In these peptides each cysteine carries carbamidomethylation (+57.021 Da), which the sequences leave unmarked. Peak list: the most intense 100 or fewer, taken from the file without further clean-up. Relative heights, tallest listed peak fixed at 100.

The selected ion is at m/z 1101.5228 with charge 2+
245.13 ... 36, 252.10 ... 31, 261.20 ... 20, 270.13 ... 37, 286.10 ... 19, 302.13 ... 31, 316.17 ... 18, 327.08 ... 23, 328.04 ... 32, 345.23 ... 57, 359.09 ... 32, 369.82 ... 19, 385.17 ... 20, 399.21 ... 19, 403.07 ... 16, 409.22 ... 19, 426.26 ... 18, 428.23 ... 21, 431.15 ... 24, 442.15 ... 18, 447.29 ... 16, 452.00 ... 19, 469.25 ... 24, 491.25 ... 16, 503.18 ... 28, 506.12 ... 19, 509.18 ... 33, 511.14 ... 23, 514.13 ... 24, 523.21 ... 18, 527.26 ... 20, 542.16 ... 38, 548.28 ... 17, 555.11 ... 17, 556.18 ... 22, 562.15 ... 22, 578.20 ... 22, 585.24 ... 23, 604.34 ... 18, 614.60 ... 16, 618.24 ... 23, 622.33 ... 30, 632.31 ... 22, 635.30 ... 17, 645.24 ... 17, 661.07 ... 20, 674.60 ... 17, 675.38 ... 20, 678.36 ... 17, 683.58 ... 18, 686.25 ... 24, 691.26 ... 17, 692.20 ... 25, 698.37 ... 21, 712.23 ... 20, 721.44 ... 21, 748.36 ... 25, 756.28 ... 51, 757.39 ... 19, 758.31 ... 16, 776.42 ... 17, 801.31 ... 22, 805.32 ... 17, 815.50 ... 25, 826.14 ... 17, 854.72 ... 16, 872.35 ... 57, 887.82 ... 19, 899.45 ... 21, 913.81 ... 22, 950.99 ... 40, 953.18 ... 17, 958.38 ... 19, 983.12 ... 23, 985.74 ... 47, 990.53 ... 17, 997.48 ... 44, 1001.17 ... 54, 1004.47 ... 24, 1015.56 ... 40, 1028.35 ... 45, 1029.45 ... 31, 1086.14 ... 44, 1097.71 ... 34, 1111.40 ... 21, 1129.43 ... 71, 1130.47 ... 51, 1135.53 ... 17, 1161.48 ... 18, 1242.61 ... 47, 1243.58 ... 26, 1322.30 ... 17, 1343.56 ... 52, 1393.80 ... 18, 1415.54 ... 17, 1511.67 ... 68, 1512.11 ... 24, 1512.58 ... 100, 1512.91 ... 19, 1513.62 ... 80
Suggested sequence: FLDEGEPATITGVNGEYSFR
How sure: 0.99
Mass error: +1.5 ppm; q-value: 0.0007; Protein: Cna B-type (Tery_3048, Q10ZX7); Residues: 59-78; Taxon: Trichodesmium erythraeum; Order not shown by the fragments: F1-L2, E4-G5, P7-A8, G12-V13, G15-Y17, S18-R20
What each peak is: y3 (409.22); y6 (758.31); y7 (872.35); y9 (1028.35); y10 (1129.43); y11 (1242.61); y12 (1343.56); y14 (1511.67); y14^2 (756.28); y17^2 (913.81); b2 (261.20); b5 (562.15); b6 (691.26); y10-H2O (1111.40); y9+i (1029.45); y10+i (1130.47); y11+i (1243.58)

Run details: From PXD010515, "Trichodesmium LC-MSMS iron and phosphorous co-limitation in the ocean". Sample origin: Trichodesmium erythraeum IMS101. Sample details: strain: IMS101. The peptides result from digestion with trypsin. MS instrument: Orbitrap Fusion. Fragment m/z values are accurate only to about 0.5.